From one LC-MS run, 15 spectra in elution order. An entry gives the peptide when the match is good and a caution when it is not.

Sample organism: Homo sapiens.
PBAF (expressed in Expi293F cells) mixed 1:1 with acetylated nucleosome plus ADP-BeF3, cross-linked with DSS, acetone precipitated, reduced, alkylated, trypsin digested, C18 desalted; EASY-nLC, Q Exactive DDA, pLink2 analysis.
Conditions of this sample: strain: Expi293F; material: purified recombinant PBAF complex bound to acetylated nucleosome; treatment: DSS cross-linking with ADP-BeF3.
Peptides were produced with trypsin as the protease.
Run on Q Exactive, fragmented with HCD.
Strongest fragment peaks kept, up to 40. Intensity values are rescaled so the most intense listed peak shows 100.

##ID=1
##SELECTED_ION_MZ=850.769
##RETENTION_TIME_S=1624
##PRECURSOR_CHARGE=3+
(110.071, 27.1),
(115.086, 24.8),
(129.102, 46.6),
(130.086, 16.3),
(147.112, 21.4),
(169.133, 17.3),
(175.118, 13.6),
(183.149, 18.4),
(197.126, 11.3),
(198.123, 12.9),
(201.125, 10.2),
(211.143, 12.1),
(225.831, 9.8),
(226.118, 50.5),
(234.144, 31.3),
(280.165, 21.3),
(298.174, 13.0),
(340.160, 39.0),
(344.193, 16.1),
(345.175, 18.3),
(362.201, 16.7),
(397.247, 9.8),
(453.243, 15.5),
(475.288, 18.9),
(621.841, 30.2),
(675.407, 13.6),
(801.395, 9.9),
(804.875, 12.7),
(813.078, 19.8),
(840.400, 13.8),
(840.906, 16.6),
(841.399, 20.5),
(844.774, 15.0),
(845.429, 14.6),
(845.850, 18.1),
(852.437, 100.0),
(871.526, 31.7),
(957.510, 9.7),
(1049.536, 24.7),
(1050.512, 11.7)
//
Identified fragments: [(110.071, "imm H"), (129.102, "y1-H2O"), (130.086, "y1-NH3"), (147.112, "y1"), (183.149, "a2"), (211.143, "b2"), (234.144, "y2"), (280.165, "int(PVT-H2O)"), (298.174, "int(PVT)"), (340.160, "int(PQN)"), (344.193, "y3-H2O"), (345.175, "y3-NH3"), (362.201, "y3"), (397.247, "int(PVTV)"), (453.243, "b4"), (475.288, "y4"), (675.407, "y6"), (804.875, "b14++"), (813.078, "y22+++"), (840.400, "b15++"), (840.906, "b15++ M+1"), (844.774, "p-H2O+++"), (871.526, "y8"), (957.510, "y17++"), (1049.536, "y19++")]
Proposed sequence: IPQNPSPHTHQQQN[Deamidated]APVTVIQSK
Match probability: 0.45
Other contenders: IPQNPSPHTHQQ[Deamidated]QNAPVTVIQSK - 0.15; IPQNPSPHTHQ[Deamidated]QQNAPVTVIQSK - 0.10; IPQNPSPHTHQQQ[Deamidated]NAPVTVIQSK - 0.10
Neutral mass: 2549.285 Da

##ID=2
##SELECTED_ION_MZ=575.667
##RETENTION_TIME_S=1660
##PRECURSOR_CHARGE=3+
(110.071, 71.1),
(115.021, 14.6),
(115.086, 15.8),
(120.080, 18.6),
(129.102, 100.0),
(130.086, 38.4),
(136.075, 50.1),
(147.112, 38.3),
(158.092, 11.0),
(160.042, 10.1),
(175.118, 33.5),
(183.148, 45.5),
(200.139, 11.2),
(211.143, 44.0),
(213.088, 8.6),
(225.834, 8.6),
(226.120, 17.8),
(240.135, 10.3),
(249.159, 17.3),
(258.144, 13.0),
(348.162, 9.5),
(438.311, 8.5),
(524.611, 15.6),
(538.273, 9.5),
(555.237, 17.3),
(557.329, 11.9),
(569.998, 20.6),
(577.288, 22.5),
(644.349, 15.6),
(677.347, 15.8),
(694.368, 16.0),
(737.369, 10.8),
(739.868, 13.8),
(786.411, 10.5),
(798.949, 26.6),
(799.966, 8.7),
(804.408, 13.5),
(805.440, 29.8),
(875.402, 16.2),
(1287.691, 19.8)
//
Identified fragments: [(129.102, "y1-H2O"), (130.086, "y1-NH3"), (147.112, "y1"), (211.143, "b4-NH3++"), (258.144, "y2-H2O"), (438.311, "b4"), (569.998, "p-NH3+++"), (644.349, "y11++"), (798.949, "y14++"), (1287.691, "y11")]
Proposed sequence: KPIVPQKEPSPLLEK + a sodium ion in place of a proton (+21.982 Da) (site open)
Match probability: 0.40
Neutral mass: 1723.979 Da

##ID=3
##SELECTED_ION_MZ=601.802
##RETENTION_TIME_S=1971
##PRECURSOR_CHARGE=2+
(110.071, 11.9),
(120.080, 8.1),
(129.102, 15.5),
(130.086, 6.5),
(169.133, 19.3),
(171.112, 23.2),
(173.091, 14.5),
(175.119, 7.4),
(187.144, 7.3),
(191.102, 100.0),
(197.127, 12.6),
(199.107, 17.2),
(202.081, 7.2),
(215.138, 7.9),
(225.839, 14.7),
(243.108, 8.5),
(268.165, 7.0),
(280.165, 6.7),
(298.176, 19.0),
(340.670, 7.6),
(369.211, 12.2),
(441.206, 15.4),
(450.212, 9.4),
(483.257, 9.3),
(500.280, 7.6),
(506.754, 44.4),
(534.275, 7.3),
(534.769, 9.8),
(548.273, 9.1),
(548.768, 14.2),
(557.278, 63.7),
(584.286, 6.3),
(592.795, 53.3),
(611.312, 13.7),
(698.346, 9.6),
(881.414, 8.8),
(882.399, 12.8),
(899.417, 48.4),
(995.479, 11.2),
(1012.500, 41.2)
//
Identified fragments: [(169.133, "int(PV-CO)"), (171.112, "a2"), (173.091, "y2-H2O"), (187.144, "int(LT-CO)"), (191.102, "y2"), (197.127, "int(PV)"), (199.107, "b2"), (202.081, "int(SN)"), (215.138, "int(LT)"), (243.108, "int(NQ)"), (268.165, "int(PVA)"), (280.165, "b3-H2O"), (298.176, "b3"), (369.211, "b4"), (483.257, "b5"), (592.795, "p-H2O++"), (611.312, "b6"), (698.346, "b7"), (881.414, "b9-H2O"), (882.399, "b9-NH3"), (899.417, "b9"), (995.479, "b10-NH3"), (1012.500, "b10")]
Proposed sequence: TPVANQSSNLTA
Match probability: 0.99
Formula: C49H83N15O20
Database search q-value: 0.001
Neutral mass: 1201.589 Da

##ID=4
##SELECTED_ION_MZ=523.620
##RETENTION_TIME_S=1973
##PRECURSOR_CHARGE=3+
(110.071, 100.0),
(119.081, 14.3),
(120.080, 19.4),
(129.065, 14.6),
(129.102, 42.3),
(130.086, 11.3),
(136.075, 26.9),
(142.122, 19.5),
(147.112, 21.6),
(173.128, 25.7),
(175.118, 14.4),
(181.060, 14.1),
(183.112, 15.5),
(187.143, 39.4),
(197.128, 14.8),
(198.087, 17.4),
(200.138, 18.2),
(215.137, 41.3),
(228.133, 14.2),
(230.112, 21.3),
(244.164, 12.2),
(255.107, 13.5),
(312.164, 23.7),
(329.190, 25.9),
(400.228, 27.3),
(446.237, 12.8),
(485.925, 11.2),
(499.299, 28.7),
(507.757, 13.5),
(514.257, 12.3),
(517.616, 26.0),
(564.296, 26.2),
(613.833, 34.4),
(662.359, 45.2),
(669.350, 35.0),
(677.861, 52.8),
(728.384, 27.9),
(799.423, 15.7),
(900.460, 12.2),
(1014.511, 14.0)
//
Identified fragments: no ion series assigned
Proposed sequence: no confident match
Neutral mass: 1567.838 Da

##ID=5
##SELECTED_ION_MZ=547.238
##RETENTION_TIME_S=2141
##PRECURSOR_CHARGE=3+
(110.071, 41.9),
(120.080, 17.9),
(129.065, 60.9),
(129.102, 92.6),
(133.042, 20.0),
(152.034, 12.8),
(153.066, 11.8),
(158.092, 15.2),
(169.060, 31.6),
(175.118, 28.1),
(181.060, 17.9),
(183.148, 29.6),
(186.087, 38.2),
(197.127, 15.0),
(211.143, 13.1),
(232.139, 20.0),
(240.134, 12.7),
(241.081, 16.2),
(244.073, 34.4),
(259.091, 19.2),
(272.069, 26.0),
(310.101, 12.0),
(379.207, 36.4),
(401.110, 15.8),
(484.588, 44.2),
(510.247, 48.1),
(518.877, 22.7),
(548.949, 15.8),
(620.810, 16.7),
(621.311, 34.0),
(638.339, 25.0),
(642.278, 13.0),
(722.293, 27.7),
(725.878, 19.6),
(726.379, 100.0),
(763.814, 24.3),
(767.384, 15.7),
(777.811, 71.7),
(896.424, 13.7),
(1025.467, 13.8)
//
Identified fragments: no ion series assigned
Proposed sequence: not identified
Neutral mass: 1638.692 Da

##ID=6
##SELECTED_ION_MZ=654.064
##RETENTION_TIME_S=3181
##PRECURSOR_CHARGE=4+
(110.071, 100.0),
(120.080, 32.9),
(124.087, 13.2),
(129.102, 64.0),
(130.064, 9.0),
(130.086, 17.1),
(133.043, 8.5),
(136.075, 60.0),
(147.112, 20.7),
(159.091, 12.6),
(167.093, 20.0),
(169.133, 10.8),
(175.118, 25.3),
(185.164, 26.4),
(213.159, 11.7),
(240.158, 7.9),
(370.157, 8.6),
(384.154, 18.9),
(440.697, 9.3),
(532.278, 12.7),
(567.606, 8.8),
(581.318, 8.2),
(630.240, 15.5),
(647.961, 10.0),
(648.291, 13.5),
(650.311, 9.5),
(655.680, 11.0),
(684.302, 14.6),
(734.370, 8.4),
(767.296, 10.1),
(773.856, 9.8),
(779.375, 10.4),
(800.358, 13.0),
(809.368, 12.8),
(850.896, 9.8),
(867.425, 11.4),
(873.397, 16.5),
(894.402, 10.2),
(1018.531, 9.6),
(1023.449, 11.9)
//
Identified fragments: [(110.071, "imm H"), (120.080, "imm F"), (129.102, "y1-H2O"), (130.086, "y1-NH3"), (133.043, "imm C(cam)"), (147.112, "y1"), (167.093, "a1"), (384.154, "b5++"), (440.697, "b6++"), (567.606, "b13+++"), (630.240, "b4"), (767.296, "b5"), (800.358, "y7"), (850.896, "b13++"), (867.425, "y15++")]
Proposed sequence: [Carbamidomethyl]-HC[Carbamidomethyl]FQHILLNHSQQLFSSC[Carbamidomethyl]TAK
Match probability: 0.30
Other contenders: H[Carbamidomethyl]C[Carbamidomethyl]FQHILLNHSQQLFSSC[Carbamidomethyl]TAK - 0.05
Neutral mass: 2612.227 Da

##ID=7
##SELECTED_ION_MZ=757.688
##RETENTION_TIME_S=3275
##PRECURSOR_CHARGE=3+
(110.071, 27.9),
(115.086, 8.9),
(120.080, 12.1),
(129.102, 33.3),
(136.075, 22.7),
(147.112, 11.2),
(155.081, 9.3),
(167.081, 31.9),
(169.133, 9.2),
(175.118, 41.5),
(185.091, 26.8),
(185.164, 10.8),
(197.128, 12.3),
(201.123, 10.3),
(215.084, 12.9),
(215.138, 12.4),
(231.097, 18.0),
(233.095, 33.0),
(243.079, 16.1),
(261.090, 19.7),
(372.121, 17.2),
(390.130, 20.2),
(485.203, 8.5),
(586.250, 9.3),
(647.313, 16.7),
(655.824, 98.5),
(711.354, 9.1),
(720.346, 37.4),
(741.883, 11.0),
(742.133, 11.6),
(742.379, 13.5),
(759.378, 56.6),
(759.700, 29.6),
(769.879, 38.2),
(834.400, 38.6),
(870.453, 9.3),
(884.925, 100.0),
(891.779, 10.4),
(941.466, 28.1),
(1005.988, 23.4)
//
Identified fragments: [(155.081, "int(PG)"), (175.118, "y1"), (197.128, "int(IT-H2O)"), (215.138, "int(IT)"), (231.097, "int(TE)"), (233.095, "a2"), (243.079, "b2-H2O"), (261.090, "b2"), (372.121, "b3-H2O"), (390.130, "b3"), (485.203, "b4-H2O"), (586.250, "b5-H2O"), (647.313, "y12-NH3++"), (655.824, "y12++"), (720.346, "y13++"), (769.879, "y14++"), (834.400, "y15++"), (884.925, "y16++"), (941.466, "y17++"), (1005.988, "y18++")]
Proposed sequence: EMEITEVEPPGRLD[Dehydrated]SSTQDR
Match probability: 0.10
Other contenders: EMEITEVEPPGRLDSSTQD[Dehydrated]R - 0.10; EMEITEVEPPGRLDSST[Dehydrated]QDR - 0.05; EMEITEVEPPGRLDSS[Dehydrated]TQDR - 0.05
Neutral mass: 2270.042 Da

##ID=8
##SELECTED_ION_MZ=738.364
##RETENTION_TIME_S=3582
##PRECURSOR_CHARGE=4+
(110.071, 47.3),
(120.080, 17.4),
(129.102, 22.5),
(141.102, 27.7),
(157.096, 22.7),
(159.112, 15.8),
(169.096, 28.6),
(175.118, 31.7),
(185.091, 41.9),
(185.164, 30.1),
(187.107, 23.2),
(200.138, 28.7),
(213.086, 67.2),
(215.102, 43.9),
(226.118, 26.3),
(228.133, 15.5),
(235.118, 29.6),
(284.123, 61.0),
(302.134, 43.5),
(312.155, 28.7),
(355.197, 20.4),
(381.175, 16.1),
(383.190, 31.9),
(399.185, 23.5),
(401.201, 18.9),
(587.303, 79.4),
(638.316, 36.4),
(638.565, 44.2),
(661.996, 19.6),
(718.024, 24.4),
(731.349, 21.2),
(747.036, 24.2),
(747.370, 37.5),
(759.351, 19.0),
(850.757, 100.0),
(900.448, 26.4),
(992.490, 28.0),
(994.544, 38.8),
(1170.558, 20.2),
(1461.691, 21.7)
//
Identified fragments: [(110.071, "imm H"), (120.080, "imm F"), (141.102, "int(PA-CO)"), (157.096, "int(SP-CO)"), (169.096, "int(PA)"), (175.118, "y1"), (185.091, "int(SP)"), (187.107, "a2"), (213.086, "int(PD)"), (215.102, "b2"), (226.118, "int(PAG)"), (235.118, "int(PH)"), (284.123, "b3-H2O"), (302.134, "b3"), (312.155, "int(VPD)"), (355.197, "int(VSPA)"), (383.190, "b4-H2O"), (399.185, "int(DSVP)"), (401.201, "b4"), (587.303, "y4"), (661.996, "y19+++"), (718.024, "y21+++"), (731.349, "y13++"), (747.036, "y22+++"), (747.370, "y22+++ M+1"), (850.757, "y25+++"), (900.448, "y17++"), (992.490, "y19++"), (1170.558, "y10"), (1461.691, "y13")]
Proposed sequence: VDSVPDVSPAPSPAGIPHGSQTIGN[Ammonia-loss]HFQR
Match probability: 0.25
Other contenders: VDSVPDVSPAPSPAGIPHGSQ[Ammonia-loss]TIGNHFQR - 0.10
Neutral mass: 2949.427 Da

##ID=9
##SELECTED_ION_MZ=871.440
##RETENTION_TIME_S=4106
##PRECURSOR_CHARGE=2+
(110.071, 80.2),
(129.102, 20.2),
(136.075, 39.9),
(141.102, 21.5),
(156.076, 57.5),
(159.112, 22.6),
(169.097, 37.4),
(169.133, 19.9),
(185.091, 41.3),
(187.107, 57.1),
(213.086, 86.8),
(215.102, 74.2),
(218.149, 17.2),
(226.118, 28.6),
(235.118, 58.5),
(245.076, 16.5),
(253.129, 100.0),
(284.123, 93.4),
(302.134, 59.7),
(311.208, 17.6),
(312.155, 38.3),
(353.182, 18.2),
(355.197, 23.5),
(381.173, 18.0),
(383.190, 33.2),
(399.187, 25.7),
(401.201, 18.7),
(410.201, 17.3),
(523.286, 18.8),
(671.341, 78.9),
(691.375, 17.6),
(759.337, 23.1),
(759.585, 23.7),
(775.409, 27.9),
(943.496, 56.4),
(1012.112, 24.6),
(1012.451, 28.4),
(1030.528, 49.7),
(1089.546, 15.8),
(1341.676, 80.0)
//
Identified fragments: [(110.071, "imm H"), (141.102, "int(PA-CO)"), (156.076, "y1"), (169.097, "int(PA)"), (185.091, "int(SP)"), (187.107, "a2"), (213.086, "int(PD)"), (215.102, "b2"), (226.118, "int(PAG)"), (235.118, "y2-H2O"), (253.129, "y2"), (284.123, "b3-H2O"), (302.134, "b3"), (312.155, "int(VPD)"), (353.182, "int(SPAP)"), (355.197, "int(VSPA)"), (383.190, "b4-H2O"), (399.187, "int(DSVP)"), (401.201, "b4"), (410.201, "int(PSPAG)"), (523.286, "int(PSPAGI)"), (671.341, "y14++"), (775.409, "y8"), (943.496, "y10"), (1030.528, "y11"), (1341.676, "y14")]
Proposed sequence: VDSVPDVSPAPSPAGIPH
Match probability: 0.90
Formula: C77H120N20O26
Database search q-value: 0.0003
Neutral mass: 1740.865 Da

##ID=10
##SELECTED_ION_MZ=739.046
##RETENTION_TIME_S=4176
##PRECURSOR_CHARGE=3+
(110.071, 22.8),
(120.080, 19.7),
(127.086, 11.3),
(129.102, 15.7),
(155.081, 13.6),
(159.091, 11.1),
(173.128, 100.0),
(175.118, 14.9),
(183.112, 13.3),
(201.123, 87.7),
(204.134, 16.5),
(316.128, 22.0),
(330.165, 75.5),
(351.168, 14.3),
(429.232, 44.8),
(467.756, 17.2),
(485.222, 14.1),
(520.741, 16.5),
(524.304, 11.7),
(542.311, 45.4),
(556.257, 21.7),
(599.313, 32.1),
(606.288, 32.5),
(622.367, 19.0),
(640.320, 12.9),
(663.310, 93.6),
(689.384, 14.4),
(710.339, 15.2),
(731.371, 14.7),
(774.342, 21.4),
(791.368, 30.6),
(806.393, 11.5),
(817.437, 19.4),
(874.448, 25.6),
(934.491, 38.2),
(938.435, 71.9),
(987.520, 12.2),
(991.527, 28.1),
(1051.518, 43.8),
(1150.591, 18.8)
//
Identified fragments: [(175.118, "y1"), (467.756, "y10++"), (622.367, "y6"), (987.520, "y25++"), (991.527, "y11")]
Proposed sequence: PSGGAGASGGAGAAAALGPGGTPGPPVR
Match probability: 0.60
Neutral mass: 2214.116 Da

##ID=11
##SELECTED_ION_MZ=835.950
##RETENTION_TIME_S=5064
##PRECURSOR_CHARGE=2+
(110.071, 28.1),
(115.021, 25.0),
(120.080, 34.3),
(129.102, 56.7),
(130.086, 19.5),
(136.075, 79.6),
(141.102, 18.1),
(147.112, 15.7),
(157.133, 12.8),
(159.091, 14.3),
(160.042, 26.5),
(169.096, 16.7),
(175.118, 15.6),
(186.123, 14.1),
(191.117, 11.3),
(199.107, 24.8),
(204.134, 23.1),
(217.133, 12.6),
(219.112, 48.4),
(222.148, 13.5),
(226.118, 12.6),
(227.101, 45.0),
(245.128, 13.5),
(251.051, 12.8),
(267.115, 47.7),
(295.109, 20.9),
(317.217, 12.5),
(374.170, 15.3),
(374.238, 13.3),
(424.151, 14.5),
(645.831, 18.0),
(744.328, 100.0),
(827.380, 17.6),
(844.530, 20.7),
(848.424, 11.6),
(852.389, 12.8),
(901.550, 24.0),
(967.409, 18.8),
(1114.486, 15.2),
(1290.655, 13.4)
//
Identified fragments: [(120.080, "imm F"), (129.102, "y1-H2O"), (130.086, "y1-NH3"), (136.075, "imm Y"), (147.112, "y1"), (267.115, "a2"), (295.109, "b2"), (317.217, "y3"), (374.238, "y7++"), (424.151, "b3"), (827.380, "b6"), (844.530, "y8")]
Proposed sequence: YMEAFK[Carbamidomethyl]PFLGIGLK
Match probability: 0.30
Neutral mass: 1669.885 Da

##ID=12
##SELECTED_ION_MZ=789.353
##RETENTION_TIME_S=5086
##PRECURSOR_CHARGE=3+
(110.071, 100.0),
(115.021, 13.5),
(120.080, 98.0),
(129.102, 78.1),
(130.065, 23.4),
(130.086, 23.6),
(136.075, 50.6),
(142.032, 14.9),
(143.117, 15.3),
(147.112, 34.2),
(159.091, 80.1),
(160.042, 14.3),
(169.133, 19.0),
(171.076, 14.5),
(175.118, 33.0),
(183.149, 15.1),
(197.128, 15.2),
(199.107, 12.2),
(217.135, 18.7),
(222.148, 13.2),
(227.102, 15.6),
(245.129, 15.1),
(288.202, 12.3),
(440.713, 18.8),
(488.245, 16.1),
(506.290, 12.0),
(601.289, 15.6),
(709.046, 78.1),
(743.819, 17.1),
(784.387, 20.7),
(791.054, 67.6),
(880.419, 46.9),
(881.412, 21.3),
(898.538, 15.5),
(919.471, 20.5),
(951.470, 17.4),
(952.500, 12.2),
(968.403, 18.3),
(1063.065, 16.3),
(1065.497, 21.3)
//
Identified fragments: [(120.080, "imm F"), (129.102, "y1-H2O"), (130.065, "y2-NH3++"), (130.086, "y1-NH3"), (147.112, "y1"), (159.091, "imm W"), (199.107, "b2-NH3"), (440.713, "y8++"), (743.819, "b12++"), (880.419, "y8"), (968.403, "b8"), (1065.497, "y10")]
Proposed sequence: KSC[Carbamidomethyl]STFEQWFNAPFAMTGEK
Match probability: 0.90
Formula: C106H152N26O32S2
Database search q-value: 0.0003
Neutral mass: 2365.037 Da

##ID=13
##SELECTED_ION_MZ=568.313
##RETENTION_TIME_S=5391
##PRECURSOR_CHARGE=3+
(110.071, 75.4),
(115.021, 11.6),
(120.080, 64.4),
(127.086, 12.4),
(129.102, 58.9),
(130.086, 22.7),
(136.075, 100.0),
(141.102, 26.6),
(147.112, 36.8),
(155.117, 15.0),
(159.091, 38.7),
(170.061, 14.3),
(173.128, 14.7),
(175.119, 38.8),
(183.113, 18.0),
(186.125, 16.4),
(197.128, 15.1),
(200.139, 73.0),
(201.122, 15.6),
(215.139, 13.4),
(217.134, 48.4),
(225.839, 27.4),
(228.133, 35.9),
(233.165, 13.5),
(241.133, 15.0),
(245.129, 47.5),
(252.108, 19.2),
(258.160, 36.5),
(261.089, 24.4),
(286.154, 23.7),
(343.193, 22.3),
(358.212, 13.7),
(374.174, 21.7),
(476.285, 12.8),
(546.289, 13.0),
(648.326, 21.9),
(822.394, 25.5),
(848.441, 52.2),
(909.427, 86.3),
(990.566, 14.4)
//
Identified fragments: [(110.071, "imm H"), (120.080, "imm F"), (129.102, "y1-H2O"), (130.086, "y1-NH3"), (136.075, "imm Y"), (147.112, "y1"), (358.212, "int(LPF)"), (374.174, "int(IME)"), (990.566, "y8")]
Proposed sequence: K[Carbamidomethyl]HNYLPFIMELLK
Match probability: 0.25
Other contenders: [Carbamidomethyl]-KHNYLPFIMELLK - 0.10; KH[Carbamidomethyl]NYLPFIMELLK - 0.05
Neutral mass: 1701.917 Da

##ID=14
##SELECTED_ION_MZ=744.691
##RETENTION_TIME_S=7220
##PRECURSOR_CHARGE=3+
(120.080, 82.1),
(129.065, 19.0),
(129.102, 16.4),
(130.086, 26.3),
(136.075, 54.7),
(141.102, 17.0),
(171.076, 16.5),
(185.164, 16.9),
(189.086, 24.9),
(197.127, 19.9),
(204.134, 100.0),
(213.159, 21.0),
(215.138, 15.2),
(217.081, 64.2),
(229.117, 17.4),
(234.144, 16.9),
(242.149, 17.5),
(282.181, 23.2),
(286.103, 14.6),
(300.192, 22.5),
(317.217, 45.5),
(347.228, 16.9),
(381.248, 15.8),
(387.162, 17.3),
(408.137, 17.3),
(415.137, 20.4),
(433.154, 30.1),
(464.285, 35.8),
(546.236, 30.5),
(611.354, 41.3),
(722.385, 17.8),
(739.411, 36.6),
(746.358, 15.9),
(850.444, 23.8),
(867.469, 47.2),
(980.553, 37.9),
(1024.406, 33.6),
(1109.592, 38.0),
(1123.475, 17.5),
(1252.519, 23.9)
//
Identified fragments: no ion series assigned
Proposed sequence: no confident match
Neutral mass: 2231.051 Da

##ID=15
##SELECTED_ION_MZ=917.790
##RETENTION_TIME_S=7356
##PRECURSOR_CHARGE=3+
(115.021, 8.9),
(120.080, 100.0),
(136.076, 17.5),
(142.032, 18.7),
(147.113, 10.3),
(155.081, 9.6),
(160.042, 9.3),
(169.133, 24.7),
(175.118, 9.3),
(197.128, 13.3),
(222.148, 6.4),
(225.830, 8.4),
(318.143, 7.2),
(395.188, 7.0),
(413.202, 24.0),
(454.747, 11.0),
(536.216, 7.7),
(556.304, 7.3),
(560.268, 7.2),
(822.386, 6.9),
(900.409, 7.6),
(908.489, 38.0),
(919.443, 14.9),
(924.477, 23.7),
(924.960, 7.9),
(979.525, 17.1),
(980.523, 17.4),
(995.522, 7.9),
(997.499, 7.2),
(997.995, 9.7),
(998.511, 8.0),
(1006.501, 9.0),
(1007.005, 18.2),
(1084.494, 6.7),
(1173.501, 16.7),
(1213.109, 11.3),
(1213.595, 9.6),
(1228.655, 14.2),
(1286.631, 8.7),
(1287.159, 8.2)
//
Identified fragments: [(120.080, "imm F"), (136.076, "imm Y"), (147.113, "y1"), (318.143, "int(PGY)"), (413.202, "int(PVTD)"), (560.268, "int(PVTDF)"), (822.386, "b14++"), (919.443, "b8-H2O"), (924.477, "y8"), (995.522, "y9"), (1084.494, "b9")]
Proposed sequence: K[Carbamidomethyl]DPSAFFSFPVTDFIAPGYSM[Oxidation]IIK
Match probability: 0.20
Other contenders: [Carbamidomethyl]-KDPSAFFSFPVTDFIAPGYSM[Oxidation]IIK - 0.15
Neutral mass: 2750.348 Da